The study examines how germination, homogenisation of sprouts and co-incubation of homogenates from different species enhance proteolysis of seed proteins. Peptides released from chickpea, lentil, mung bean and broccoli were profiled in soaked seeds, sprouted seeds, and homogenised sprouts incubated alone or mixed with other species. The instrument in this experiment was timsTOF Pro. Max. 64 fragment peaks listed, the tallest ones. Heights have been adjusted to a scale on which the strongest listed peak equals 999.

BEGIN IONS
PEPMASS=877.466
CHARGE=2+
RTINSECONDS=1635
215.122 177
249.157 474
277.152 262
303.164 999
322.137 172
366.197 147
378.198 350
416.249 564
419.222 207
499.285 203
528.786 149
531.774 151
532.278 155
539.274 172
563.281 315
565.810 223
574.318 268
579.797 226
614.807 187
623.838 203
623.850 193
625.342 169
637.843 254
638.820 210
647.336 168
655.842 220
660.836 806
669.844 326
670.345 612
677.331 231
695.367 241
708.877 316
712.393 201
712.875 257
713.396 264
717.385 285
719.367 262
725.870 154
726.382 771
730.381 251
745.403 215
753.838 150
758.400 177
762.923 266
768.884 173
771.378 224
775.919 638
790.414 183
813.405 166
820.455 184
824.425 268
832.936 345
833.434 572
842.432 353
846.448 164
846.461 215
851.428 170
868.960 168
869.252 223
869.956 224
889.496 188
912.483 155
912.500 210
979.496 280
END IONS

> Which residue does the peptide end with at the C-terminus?
Alanine, symbol A.

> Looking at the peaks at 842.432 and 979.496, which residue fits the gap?
The separation is 137.064, consistent with histidine (H) at residue mass 137.059.

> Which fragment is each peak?
303.164 = y3, 416.249 = y4, 574.318 = y6, 842.432 = y9, 979.496 = y10, 277.152 = b2, 378.198 = b3, 563.281 = b5, 912.500 = b8, 669.844 = b13++, 726.382 = b14++, 775.919 = b15++, 832.936 = b16++, 499.285 = y5-H2O, 824.425 = y9-H2O, 730.381 = y15-H2O++, 758.400 = b7-NH3, 660.836 = b13-H2O++, 717.385 = b14-H2O++, 249.157 = a2, 868.960 = p-NH3++, 833.434 = b16++ M+1

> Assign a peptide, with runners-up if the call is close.
YITGQVLHPNGGTIVNA
Chance of being right: 0.99

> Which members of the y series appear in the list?
y3, y4, y6, y9 and y10.